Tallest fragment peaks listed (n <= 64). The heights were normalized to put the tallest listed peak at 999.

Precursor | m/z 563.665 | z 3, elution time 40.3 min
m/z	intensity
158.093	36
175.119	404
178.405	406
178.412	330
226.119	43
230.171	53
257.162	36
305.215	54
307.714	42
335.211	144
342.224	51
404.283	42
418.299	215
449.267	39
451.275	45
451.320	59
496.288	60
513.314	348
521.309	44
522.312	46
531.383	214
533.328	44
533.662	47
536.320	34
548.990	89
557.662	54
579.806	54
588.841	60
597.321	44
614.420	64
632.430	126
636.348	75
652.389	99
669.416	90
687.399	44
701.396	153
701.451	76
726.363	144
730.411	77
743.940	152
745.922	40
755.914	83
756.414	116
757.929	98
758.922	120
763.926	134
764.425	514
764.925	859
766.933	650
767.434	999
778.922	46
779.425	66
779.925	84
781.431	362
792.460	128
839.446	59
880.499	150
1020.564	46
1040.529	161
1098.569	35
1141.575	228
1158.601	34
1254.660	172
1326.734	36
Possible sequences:
- [TMTpro]-LLTC[Carbamidomethyl]VERPQLR (confidence 0.99)
Mods: a TMTpro tag on the N-terminus and carbamidomethylation on C4; Molecular formula: C67[13C]7H130N20[15N]2O20S; Monoisotopic mass: 1687.9728 Da; Cleavages seen: 8 of 10; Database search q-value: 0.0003; Organism: Homo sapiens
Peak assignments: {"y1": 175.12, "y4": 513.31, "y4++": 257.16, "y5": 669.42, "y5++": 335.21, "y7++": 449.27, "y9": 1158.60, "y9++": 579.81, "y10++": 636.35, "b1": 418.30, "b2": 531.38, "b3": 632.43, "b4": 792.46, "b6": 1020.56, "b7++": 588.84, "b9++": 701.40, "y1-NH3": 158.09, "y4-NH3": 496.29, "y5-NH3": 652.39, "y6-NH3": 781.43, "y7-NH3": 880.50, "y8-NH3": 1040.53, "y9-NH3": 1141.58, "y10-NH3": 1254.66, "b3-H2O": 614.42, "p-H2O+++": 557.66, "cleaved tag": 305.22}

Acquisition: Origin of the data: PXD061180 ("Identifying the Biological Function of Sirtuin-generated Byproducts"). The biological source of the sample is Homo sapiens. Conditions of this sample: strain: HCT116; material: cell lysate; extract: soluble fraction after 48-58 °C heat gradient; multiplexed treatments: water control, O-acetyl-ADP-ribose, ADP-ribose, nicotinamide, NAD, AMP (1 mM each). Peptides were produced with trypsin as the protease. Setup: Orbitrap Fusion Lumos, HCD.